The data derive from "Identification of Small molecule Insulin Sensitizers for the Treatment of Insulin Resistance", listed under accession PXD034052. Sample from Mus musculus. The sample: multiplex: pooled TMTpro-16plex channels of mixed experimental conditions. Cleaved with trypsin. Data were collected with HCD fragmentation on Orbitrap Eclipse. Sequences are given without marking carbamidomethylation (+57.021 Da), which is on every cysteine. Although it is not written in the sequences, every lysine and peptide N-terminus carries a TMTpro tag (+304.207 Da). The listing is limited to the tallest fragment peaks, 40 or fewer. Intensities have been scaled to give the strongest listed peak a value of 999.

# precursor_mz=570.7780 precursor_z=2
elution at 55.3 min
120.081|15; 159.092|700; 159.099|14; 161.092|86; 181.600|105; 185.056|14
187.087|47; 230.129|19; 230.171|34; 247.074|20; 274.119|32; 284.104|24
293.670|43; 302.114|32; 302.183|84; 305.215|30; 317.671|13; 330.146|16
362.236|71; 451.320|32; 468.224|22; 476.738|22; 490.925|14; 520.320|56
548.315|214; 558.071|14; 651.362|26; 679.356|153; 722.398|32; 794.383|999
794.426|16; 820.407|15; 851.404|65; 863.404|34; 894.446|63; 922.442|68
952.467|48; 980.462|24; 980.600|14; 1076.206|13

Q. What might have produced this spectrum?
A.
* GWMDWAA (fairly confident, 90%)

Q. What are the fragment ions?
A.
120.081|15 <?>; 159.092|700 <W immonium>; 159.099|14 <?>; 161.092|86 <y2>; 181.600|105 <?>; 185.056|14 <?>
187.087|47 <?>; 230.129|19 <?>; 230.171|34 <?>; 247.074|20 <int. MD>; 274.119|32 <int. DW-CO>; 284.104|24 <?>
293.670|43 <?>; 302.114|32 <int. DW>; 302.183|84 <?>; 305.215|30 <whole tag>; 317.671|13 <?>; 330.146|16 <?>
362.236|71 <b1>; 451.320|32 <?>; 468.224|22 <?>; 476.738|22 <?>; 490.925|14 <?>; 520.320|56 <a2>
548.315|214 <b2>; 558.071|14 <?>; 651.362|26 <a3>; 679.356|153 <b3>; 722.398|32 <?>; 794.383|999 <b4>
794.426|16 <?>; 820.407|15 <?>; 851.404|65 <?>; 863.404|34 <?>; 894.446|63 <?>; 922.442|68 <?>
952.467|48 <a5>; 980.462|24 <b5>; 980.600|14 <?>; 1076.206|13 <?>

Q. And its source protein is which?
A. Protein NDRG1 (Ndrg1, Q62433), residues 171 to 177; number of other genes with the same peptide: 2.

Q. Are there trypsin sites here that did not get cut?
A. No site was missed.

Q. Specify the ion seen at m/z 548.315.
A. The signal at m/z 548.315 corresponds to b2, namely the first 2 residues (GW), charge 1+.

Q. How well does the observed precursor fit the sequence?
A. Taking 570.7770 as the calculated m/z, the error equals +1.7 ppm.